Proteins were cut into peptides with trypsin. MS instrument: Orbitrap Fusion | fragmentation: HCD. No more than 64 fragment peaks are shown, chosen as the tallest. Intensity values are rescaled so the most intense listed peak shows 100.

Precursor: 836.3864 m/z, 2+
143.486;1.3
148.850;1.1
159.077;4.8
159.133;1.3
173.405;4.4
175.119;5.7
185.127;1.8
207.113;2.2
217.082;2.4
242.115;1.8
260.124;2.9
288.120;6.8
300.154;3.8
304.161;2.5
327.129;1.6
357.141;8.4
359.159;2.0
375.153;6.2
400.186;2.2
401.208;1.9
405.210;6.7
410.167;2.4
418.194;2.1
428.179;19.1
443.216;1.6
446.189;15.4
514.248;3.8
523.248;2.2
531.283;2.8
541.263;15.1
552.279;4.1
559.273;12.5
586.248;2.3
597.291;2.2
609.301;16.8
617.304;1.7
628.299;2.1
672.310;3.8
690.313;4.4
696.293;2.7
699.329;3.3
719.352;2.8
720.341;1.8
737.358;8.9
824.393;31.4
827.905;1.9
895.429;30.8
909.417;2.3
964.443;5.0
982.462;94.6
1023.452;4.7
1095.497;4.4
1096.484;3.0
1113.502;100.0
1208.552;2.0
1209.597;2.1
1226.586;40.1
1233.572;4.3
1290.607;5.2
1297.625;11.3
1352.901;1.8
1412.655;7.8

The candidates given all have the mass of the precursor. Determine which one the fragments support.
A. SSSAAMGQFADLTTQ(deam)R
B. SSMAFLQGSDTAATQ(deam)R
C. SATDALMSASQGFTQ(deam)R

C

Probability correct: 0.99
Annotation:
ion	m/z
b2	159.077
y1	175.119
internal AL	185.127
internal TD	217.082
b3-H2O	242.115
b3	260.124
internal ATD	288.120
internal DAL	300.154
y2	304.161
b4-H2O	357.141
internal ATDA	359.159
b4	375.153
y3	405.210
a5	418.194
b5-H2O	428.179
b5	446.189
b6-H2O	541.263
y4	552.279
b6	559.273
y5	609.301
b7-H2O	672.310
b7	690.313
y6-H2O	719.352
y6	737.358
y7	824.393
y8	895.429
y9-H2O	964.443
y9	982.462
y10-H2O	1095.497
y10-NH3	1096.484
y10	1113.502
y11	1226.586
y12	1297.625
y13	1412.655